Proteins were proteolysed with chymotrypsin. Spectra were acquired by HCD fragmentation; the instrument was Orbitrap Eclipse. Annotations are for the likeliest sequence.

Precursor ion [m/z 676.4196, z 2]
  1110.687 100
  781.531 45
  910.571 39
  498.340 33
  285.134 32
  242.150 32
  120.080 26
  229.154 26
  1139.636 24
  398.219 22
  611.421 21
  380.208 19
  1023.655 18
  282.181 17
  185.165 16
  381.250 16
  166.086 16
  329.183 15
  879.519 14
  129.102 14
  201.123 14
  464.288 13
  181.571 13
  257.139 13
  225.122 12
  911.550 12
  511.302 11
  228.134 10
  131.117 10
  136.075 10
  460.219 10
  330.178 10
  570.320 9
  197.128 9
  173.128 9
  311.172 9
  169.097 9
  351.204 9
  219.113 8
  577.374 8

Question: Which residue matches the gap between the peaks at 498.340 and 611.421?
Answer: Subtraction gives 113.081, which matches the residue mass of leucine or isoleucine (L/I) (113.084).

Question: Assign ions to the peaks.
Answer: [(498.34, "y_4"), (611.42, "y_5 +L"), (781.53, "y_7 +GL"), (910.57, "y_8 +E"), (1023.66, "y_9 +L"), (1110.69, "y_10 +S"), (242.15, "b_2 +IQ"), (329.18, "b_3 +S"), (225.12, "b_2-NH3"), (311.17, "b_3-H2O"), (173.13, "internal SL-CO"), (201.12, "internal SL"), (381.25, "internal GLLP")]

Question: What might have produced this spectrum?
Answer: IQSLEGLLPRLL (prob. 99%)

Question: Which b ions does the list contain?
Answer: b2 and b3.

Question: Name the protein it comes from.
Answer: Brefeldin A-inhibited guanine nucleotide-exchange protein 3 (ARFGEF3, Q5TH69), residues 677 to 688.

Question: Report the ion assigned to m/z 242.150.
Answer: m/z: 242.150 | Ion: b_2 | Description: the first 2 residues (IQ), charge 1+

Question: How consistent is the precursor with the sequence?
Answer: From the calculated m/z, 676.4190, an error of +0.9 ppm follows.